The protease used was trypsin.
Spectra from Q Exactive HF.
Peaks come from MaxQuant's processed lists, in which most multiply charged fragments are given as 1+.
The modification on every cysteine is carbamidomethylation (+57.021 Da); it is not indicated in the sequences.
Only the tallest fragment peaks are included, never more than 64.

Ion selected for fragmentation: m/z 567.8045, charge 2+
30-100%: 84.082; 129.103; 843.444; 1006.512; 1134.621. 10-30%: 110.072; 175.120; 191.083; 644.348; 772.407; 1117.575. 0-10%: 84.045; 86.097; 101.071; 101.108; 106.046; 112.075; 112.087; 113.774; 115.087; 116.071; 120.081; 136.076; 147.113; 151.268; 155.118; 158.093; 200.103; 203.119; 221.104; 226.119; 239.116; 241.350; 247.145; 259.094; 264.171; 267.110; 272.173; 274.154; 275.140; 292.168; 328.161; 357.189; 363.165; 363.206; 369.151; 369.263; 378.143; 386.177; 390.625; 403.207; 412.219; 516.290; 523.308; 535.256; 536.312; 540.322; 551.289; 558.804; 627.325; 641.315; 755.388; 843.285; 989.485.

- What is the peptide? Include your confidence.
  KYAQQINNR
Confidence in the match: confident, 99%
Competing matches: none in contention

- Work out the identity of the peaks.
  175.120 → y(1)+
403.207 → y(3)+
516.290 → y(4)+
644.348 → y(5)+
772.407 → y(6)+
843.444 → y(7)+
1006.512 → y(8)+
292.168 → b(2)+
363.206 → b(3)+
158.093 → y(1)-NH3+
386.177 → y(3)-NH3+
627.325 → y(5)-NH3+
755.388 → y(6)-NH3+
989.485 → y(8)-NH3+
274.154 → b(2)-H2O+
275.140 → b(2)-NH3+
101.108 → a(1)+
264.171 → a(2)+
558.804 → p-H2O++
328.161 → AQQ internal
363.165 → YAQ internal
84.045 → imm(Q-NH3)
84.082 → imm(K-NH3)
86.097 → imm(L/I)
101.071 → imm(Q)
112.087 → imm(R-NH3)
136.076 → imm(Y)

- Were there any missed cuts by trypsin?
  Missed sites: 1, after K1.